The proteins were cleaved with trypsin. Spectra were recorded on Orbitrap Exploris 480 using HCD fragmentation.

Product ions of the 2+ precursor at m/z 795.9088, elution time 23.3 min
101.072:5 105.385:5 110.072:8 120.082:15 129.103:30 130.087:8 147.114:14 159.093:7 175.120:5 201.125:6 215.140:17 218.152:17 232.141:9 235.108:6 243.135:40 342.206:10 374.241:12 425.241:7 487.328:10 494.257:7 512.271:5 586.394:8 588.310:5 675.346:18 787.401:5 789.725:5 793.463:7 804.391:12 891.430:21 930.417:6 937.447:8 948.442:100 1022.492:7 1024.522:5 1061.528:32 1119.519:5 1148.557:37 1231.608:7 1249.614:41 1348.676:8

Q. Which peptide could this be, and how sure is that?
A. ELVTSLGSESENIGR (0.99)

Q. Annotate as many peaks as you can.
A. 175.120 = y1, 201.125 = internal VT, 215.140 = a2, 232.141 = y2, 243.135 = b2, 342.206 = b3, 425.241 = b4-H2O, 512.271 = b5-H2O, 588.310 = y5, 675.346 = y6, 787.401 = precursor-NH3^2, 804.391 = y7, 891.430 = y8, 948.442 = y9, 1061.528 = y10, 1148.557 = y11, 1231.608 = y12-H2O, 1249.614 = y12, 1348.676 = y13